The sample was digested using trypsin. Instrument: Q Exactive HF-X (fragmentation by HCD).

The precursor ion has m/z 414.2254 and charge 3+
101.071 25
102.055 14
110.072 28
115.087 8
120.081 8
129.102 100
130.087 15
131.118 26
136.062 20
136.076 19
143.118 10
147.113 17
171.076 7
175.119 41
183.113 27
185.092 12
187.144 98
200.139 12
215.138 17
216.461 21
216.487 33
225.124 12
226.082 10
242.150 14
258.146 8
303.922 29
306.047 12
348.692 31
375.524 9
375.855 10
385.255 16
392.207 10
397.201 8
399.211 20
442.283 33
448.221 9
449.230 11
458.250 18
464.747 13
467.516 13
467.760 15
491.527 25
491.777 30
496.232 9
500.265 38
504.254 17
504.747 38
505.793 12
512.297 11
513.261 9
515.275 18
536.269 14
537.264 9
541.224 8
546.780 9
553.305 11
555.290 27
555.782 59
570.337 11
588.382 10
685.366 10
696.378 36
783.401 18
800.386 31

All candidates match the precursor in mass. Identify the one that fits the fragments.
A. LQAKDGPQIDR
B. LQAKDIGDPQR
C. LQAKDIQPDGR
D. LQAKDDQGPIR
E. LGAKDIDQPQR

Answer: D
b and y ions that find a matching peak: 6 for A, 6 for B, 6 for C, 9 for D and 3 for E.

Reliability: confident
Fragment annotation: 101.07 -> immonium Q; 175.12 -> y1+; 225.12 -> b2-NH3+; 242.15 -> b2+; 385.26 -> y3+; 442.28 -> y4+; 464.75 -> y8++; 500.27 -> y9++; 553.31 -> y5-NH3+; 555.29 -> y10-H2O++; 555.78 -> y10-NH3++; 570.34 -> y5+; 685.37 -> y6+; 800.39 -> y7+